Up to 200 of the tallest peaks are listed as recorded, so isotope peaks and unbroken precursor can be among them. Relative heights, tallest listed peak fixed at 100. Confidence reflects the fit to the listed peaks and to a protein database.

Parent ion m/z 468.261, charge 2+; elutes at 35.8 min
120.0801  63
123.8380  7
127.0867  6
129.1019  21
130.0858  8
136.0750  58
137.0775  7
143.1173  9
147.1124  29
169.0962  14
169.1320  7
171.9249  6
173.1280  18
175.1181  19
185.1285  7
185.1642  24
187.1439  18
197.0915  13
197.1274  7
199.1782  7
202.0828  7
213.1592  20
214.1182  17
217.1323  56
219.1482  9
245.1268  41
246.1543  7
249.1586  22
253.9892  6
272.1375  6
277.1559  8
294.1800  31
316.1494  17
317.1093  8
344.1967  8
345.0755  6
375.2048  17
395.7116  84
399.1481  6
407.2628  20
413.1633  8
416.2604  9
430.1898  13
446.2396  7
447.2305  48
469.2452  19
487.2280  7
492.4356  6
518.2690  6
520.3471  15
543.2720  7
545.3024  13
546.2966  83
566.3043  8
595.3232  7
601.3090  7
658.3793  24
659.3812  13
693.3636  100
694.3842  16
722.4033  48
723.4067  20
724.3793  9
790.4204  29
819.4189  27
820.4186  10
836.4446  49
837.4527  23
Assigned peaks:
147.1124 → y1 +K
294.1800 → y2 +F
407.2628 → y3 +L
520.3471 → y4 +I
722.4033 → y6 +SD
836.4446 → y7 +N
214.1182 → b2 +VN
129.1019 → y1-H2O
130.0858 → y1-NH3
277.1559 → y2-NH3
819.4189 → y7-NH3
197.0915 → b2-NH3
399.1481 → b4-NH3
316.1494 → internal SDI
317.1093 → internal NSD
430.1898 → internal NSDI
120.0801 → imm(F)
723.4067 → y6 13C
820.4186 → y7-NH3 13C
837.4527 → y7 13C
Call: VNSDILFK (0.99)
PTMs: none; Molecular formula: C43H70N10O13; Monoisotopic mass: 934.5124 Da; Matched intensity: 33%; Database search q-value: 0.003; From protein: E3 SUMO-protein ligase gei-17 (gei-17, Q94361); Location: 367-374

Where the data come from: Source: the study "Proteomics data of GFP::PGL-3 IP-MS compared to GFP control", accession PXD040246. Sample origin: Caenorhabditis elegans. Embryo extracts incubated with GFP-Trap beads, washed, boiled in SDS buffer, SDS-PAGE and in-gel digestion; nanoLC (C18, 73-min gradient) on Orbitrap Exploris 480 with FAIMS Pro (CV -45/-65), DDA, label-free quantification. Protease: trypsin. Instrument and fragmentation method: Orbitrap Exploris 480, HCD.